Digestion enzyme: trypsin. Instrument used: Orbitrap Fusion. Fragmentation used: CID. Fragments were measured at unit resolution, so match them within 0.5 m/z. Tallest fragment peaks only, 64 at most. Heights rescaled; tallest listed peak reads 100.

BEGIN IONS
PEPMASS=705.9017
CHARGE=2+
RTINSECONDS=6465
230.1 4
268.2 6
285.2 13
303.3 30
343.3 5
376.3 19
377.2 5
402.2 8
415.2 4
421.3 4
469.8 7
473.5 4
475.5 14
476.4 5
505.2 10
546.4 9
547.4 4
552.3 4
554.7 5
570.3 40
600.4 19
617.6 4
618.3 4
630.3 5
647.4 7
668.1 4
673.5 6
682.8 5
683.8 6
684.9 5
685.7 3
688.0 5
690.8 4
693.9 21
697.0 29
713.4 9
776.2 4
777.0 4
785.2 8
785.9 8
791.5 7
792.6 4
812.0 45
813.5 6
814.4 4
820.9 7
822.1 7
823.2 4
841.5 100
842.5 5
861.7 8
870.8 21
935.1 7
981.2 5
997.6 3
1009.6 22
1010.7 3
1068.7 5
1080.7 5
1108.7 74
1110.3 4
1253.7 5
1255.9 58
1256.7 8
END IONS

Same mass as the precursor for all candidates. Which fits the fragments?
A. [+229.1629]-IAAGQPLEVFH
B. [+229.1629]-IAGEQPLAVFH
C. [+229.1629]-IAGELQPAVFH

Select C ([+229.1629]-IAGELQPAVFH). Matching the b and y ions to the spectrum gives 8 for A, 11 for B and 14 for C.

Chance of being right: 99%
Peak assignments: {"841.5": "b_6", "1108.7": "b_9", "1255.9": "b_10", "570.3": "y_5", "303.3": "y_2", "697.0": "precursor-H2O++", "1009.6": "b_8", "600.4": "b_4", "285.2": "y_2-H2O", "713.4": "b_5", "402.2": "y_3", "1256.7": "b_10 13C", "813.5": "a_6", "842.5": "b_6 13C", "1068.7": "y_10", "1080.7": "a_9", "343.3": "b_1", "552.3": "y_5-H2O", "1010.7": "b_8 13C", "997.6": "y_9"}